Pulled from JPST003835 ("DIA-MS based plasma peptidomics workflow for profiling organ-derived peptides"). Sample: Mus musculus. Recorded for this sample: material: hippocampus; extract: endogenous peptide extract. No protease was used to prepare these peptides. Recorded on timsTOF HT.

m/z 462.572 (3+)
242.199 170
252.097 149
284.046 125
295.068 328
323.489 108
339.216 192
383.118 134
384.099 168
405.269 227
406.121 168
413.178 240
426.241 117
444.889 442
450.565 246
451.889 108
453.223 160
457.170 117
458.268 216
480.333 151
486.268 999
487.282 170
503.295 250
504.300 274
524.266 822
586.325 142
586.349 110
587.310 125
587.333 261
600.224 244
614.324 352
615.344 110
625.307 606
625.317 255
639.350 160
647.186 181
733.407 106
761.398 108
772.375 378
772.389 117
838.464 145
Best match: RISEQFTAMFR (0.90)
Matched intensity: 36%
Bond coverage: 5 of 10
Observed mass: 1384.694 Da
Marked peaks:
453.223,y3
524.266,y4
625.317,y5
772.375,y6
486.268,b4
614.324,b5
761.398,b6
339.216,b3-H2O
242.199,a2